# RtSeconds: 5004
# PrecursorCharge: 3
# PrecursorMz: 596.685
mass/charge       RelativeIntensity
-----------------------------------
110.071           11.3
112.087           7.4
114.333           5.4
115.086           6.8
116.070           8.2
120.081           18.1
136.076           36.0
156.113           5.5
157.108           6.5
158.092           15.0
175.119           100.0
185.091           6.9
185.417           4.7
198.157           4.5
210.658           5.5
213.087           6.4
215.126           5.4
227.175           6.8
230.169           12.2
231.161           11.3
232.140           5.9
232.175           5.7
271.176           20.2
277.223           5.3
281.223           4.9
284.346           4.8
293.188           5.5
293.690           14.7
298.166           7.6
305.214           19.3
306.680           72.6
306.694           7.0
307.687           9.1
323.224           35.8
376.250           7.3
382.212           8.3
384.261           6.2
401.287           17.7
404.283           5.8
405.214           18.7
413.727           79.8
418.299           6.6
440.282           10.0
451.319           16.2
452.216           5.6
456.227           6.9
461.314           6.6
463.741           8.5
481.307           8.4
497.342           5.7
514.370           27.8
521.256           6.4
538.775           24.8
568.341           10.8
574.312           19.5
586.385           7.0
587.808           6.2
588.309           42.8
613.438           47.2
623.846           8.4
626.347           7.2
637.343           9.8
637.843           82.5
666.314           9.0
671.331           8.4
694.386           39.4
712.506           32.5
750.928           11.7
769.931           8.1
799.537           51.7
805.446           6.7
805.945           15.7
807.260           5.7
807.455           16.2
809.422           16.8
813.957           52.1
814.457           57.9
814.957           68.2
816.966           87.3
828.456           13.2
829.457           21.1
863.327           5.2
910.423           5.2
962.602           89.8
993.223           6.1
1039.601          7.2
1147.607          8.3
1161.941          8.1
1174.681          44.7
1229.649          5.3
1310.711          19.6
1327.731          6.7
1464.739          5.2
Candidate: [TMTpro]-RH[Oxidation]PDYSVVLLLR
Chance of being right: 85%
Modified residues: a TMTpro tag on the N-terminus and oxidation on H2 | Bonds covered: 10 of 11 | Protein: Albumin (ALB, P02768) | Protein's organism: Homo sapiens | Order not shown by the fragments: P3-D4
Assigned peaks: y_1 (175.119); y_3 (401.287); y_4 (514.370); y_5 (613.438); y_6 (712.506); y_7 (799.537); y_8 (962.602); y_10 (1174.681); y_11 (1327.731); b_1 (461.314); b_1²⁺ (231.161); b_2²⁺ (307.687); b_4²⁺ (413.727); b_6²⁺ (538.775); b_7²⁺ (588.309); b_8²⁺ (637.843); b_9²⁺ (694.386); b_10²⁺ (750.928); y_1-H2O (157.108); y_1-NH3 (158.092); y_2-NH3 (271.176); y_3-NH3 (384.261); y_4-NH3 (497.342); y_11-NH3 (1310.711); b_4-NH3 (809.422); b_4-NH3²⁺ (405.214); int. PD-CO (185.091); int. PD (213.087); int. LL (227.175); Imm-H (110.071); Imm-R-NH3 (112.087); Imm-Y (136.076); intact tag (305.214)

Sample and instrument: Sample source (organism): Homo sapiens. Digestion was done with trypsin. Which instrument and fragmentation? Orbitrap Exploris 480 and HCD.